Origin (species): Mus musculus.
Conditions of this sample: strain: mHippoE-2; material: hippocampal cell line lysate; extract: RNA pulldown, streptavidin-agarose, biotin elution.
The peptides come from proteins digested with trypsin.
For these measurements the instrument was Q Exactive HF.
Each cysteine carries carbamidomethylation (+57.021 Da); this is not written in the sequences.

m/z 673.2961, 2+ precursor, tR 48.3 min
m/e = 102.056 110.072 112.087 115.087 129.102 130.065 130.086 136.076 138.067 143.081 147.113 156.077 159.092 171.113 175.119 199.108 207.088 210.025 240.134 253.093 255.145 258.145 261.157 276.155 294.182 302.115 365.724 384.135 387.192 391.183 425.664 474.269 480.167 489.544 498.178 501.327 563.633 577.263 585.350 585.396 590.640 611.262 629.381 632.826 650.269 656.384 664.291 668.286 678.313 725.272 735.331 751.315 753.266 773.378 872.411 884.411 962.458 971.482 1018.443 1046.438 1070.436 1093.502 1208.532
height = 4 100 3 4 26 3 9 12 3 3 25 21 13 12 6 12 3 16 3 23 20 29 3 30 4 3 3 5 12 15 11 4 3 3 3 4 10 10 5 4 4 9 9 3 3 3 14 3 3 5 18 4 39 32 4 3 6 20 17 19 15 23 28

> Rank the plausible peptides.
HN[Deamidated]MNIGTWDEK - 0.99

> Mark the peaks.
imm E 102.056, imm H 110.072, y1-H2O 129.102, y1-NH3 130.086, y1 147.113, imm W 159.092, internal-IG 171.113, b2 253.093, y2-H2O 258.145, y2 276.155, internal-WD 302.115, b3 384.135, y3 391.183, b4-H2O 480.167, b4 498.178, y4 577.263, b5 611.262, b6-H2O 650.269, parent-H2O²⁺ 664.291, b6 668.286, y5 678.313, y6 735.331, b7-H2O 751.315, y8 962.458, b9 1070.436, y9 1093.502, y10 1208.532

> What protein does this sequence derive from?
YTH domain-containing family protein 3 (Ythdf3, Q8BYK6), residues 272 to 282.

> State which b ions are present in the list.
b2, b3, b4, b5, b6 and b9.

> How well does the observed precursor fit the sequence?
Theoretical m/z 673.2957; mass error +0.6 ppm.

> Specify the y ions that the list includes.
y1, y2, y3, y4, y5, y6, y8, y9 and y10.